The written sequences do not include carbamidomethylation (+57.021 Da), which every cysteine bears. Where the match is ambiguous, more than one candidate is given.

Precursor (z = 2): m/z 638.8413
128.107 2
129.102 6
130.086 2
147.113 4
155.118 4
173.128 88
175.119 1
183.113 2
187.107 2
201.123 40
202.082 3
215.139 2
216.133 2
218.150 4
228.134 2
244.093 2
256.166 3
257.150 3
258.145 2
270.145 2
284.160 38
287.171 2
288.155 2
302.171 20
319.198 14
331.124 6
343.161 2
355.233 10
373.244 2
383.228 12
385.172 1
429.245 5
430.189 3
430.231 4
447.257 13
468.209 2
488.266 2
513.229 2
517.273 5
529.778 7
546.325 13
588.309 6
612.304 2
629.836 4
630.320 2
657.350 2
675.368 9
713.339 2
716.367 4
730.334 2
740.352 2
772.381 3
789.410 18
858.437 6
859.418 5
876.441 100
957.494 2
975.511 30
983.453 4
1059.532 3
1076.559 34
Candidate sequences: {"SLTVSNEVQTAK": 0.99}
Calculated monoisotopic mass: 1275.6670 Da; Intensity explained: 88%; Bond coverage: 10 of 11; Protein match: F-actin-capping protein subunit alpha-2 (CAPZA2, P47755); Protein positions: 215-226; Protein's organism: Homo sapiens; Observed mass: 1275.668 Da
Matched peaks:
129.10: y1-H2O
130.09: y1-NH3
147.11: y1
173.13: a2
183.11: b2-H2O
187.11: int(VS)
201.12: b2
202.08: int(SN)
215.14: int(LT)
218.15: y2
228.13: int(VQ)
244.09: int(NE)
270.15: int(TVS-H2O)
284.16: b3-H2O
288.16: int(TVS)
302.17: b3
319.20: y3
331.12: int(SNE)
343.16: int(NEV)
383.23: b4-H2O
429.25: y4-H2O
430.23: y4-NH3
447.26: y4
529.78: y10-H2O++
546.33: y5
629.84: parent-H2O++
675.37: y6
772.38: y7-NH3
789.41: y7
858.44: y8-H2O
859.42: y8-NH3
876.44: y8
957.49: y9-H2O
975.51: y9
1059.53: b10
1076.56: y10

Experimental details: The sample derives from Homo sapiens. MS/MS fragmentation: HCD.